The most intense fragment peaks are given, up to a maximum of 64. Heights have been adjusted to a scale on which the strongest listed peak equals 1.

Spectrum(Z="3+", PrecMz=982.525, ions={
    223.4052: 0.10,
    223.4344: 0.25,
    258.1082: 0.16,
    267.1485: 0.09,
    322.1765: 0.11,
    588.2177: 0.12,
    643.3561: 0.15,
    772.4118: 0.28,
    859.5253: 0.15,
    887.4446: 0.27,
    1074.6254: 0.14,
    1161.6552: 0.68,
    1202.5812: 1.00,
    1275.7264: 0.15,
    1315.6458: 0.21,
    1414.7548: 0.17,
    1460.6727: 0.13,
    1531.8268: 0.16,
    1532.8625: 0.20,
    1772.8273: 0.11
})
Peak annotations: 859.5253 [y8], 1074.6254 [y10], 1161.6552 [y11], 1531.8268 [y14], 772.4118 [b6], 887.4446 [b7], 1202.5812 [b10], 1315.6458 [b11], 1414.7548 [b12], 258.1082 [internal EQ]
Proposed sequence: (+43.01)-RNPTFIDLSDLVEQISNTGLAETLKK, unlikely

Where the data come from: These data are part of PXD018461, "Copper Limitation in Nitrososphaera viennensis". The sample material stems from Nitrososphaera viennensis EN76. Sample conditions: strain: EN76; material: cells; treatment: copper limitation (TETA chelator); time: 13 days; extract: TRIzol protein extract. For digestion, trypsin was used. Tandem mass spectra were obtained on Q Exactive Plus. Note that fragments of known charge are reported as if singly charged.